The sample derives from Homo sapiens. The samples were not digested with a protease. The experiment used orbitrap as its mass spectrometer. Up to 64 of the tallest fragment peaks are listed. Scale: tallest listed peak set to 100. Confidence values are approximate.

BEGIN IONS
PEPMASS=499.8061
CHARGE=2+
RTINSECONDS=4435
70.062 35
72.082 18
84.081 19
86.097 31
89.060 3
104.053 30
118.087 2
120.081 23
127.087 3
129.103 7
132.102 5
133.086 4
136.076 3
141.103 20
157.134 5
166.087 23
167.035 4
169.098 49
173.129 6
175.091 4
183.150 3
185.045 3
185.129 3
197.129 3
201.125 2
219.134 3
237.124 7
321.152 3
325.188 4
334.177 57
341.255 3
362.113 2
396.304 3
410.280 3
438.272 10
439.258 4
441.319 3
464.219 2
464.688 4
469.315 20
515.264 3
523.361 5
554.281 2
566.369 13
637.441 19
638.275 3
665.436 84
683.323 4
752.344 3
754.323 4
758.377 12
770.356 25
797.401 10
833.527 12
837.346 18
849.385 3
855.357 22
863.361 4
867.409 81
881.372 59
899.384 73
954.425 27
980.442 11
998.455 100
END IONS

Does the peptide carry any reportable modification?
No modifications to list.

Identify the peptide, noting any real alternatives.
KVLGAPVPAF
Confidence in the match: 99%

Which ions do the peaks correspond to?
166.087 y1+; 237.124 y2+; 334.177 y3+; 341.255 b3+; 469.315 b5+; 566.369 b6+; 665.436 b7+; 833.527 b9+; 441.319 a5+; 637.441 a7+; 325.188 int(GAPV); 72.082 imm. V; 84.081 imm. K-NH3; 86.097 imm. L/I; 120.081 imm. F

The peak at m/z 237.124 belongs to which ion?
Peak at m/z 237.124, assigned y2+: the last 2 residues (AF), charge 1+.

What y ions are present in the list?
y1, y2 and y3.

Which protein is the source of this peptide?
Agrin (AGRN, O00468), residues 1368 to 1377.

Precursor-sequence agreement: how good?
m/z (calc) = 499.8053; error = +1.6 ppm.